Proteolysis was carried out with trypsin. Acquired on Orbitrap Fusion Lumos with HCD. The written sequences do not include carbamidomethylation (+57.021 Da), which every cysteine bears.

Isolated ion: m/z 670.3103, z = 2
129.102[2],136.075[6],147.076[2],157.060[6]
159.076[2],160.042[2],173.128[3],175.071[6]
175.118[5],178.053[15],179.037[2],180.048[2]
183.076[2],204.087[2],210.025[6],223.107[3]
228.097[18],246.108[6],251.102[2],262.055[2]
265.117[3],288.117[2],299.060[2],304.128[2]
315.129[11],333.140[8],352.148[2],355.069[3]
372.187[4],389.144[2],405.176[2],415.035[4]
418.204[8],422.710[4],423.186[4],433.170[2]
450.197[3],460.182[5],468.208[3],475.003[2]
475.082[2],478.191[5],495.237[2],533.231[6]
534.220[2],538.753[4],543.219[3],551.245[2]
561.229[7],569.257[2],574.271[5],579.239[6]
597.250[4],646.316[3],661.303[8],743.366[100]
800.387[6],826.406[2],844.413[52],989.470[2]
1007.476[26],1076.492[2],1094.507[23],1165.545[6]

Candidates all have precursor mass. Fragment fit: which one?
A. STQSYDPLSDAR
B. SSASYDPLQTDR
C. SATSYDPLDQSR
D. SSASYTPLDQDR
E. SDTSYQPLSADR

The answer is D, SSASYTPLDQDR. Matches among the b and y ions: 1 for A, 9 for B, 2 for C, 15 for D and 1 for E.

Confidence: high
Peaks accounted for:
743.366 y6
844.413 y7
1007.476 y8
1094.507 y9
228.097 b3-H2O
315.129 b4-H2O
418.204 y3
333.140 b4
661.303 prec-H2O++
157.060 b2-H2O
175.071 b2
533.231 y4
246.108 b3
579.239 b6-H2O
136.075 immonium Y
1165.545 y10
478.191 b5-H2O
574.271 y10-H2O++
175.118 y1
422.710 y7++
372.187 y6++
538.753 y9-H2O++
597.250 b6
423.186 internal-ASYT
646.316 y5
265.117 internal-YT
223.107 internal-SY-CO
826.406 y7-H2O
147.076 a2
251.102 internal-SY
569.257 a6
352.148 internal-SYT
989.470 y8-H2O
159.076 internal-SA
495.237 y8-H2O++
1076.492 y9-H2O